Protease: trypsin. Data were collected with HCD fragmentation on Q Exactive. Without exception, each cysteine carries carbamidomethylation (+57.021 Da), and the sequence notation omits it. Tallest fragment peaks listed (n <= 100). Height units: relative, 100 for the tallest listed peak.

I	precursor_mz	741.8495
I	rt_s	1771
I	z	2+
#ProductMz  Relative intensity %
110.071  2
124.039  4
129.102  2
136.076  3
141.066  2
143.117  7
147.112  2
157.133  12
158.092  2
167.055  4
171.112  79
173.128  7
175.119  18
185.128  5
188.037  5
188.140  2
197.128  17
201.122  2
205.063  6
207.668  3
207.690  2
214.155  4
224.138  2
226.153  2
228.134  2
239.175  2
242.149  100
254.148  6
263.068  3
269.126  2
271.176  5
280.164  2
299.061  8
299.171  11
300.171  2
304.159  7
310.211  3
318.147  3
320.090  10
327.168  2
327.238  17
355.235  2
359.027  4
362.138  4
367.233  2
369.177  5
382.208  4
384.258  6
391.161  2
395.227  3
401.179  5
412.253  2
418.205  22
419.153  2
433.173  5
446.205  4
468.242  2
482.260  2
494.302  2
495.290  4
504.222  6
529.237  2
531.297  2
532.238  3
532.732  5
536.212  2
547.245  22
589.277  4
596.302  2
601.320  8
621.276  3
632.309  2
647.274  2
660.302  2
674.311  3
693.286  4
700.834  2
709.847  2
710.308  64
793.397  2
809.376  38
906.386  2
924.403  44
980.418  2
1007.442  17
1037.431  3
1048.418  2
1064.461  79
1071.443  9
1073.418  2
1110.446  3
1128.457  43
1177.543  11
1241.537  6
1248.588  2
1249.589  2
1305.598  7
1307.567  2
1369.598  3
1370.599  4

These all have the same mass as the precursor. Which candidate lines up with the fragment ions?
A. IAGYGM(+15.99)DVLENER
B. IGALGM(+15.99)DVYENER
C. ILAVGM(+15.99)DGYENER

B, i.e. IGALGM(+15.99)DVYENER. Looking at matched b and y ions, we get 9 for A, 17 for B and 6 for C.

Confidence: 99%
Peaks accounted for: [(242.149, "b3"), (171.112, "b2"), (1064.461, "y9-CH4SO"), (710.308, "y5"), (924.403, "y7"), (1128.457, "y9"), (809.376, "y6"), (418.205, "y3"), (547.245, "y4"), (175.119, "y1"), (1007.442, "y8-CH4SO"), (327.238, "a4"), (157.133, "internal AL-CO"), (299.171, "internal GALG"), (1177.543, "y10-CH4SO"), (320.090, "internal GM(+15.99)D"), (1071.443, "y8"), (143.117, "a2"), (1305.598, "y12-CH4SO"), (304.159, "y2"), (205.063, "internal GM(+15.99)"), (1241.537, "y10"), (384.258, "a5"), (433.173, "internal LGM(+15.99)D"), (401.179, "y3-NH3"), (185.128, "internal AL"), (589.277, "y10-CH4SO 2+"), (495.290, "b6-CH4SO"), (693.286, "y5-NH3"), (362.138, "internal M(+15.99)DV"), (214.155, "a3"), (1370.599, "y12 M+1"), (263.068, "internal M(+15.99)D"), (318.147, "internal LGM(+15.99)"), (1369.598, "y12"), (621.276, "y10 2+"), (136.076, "Y immonium"), (674.311, "b7"), (1110.446, "y9-H2O"), (529.237, "y4-H2O"), (1249.589, "y11-CH4SO M+1"), (906.386, "y7-H2O"), (1248.588, "y11-CH4SO"), (158.092, "y1-NH3"), (412.253, "b5"), (355.235, "b4"), (224.138, "b3-H2O"), (709.847, "prec-CH4SO 2+")]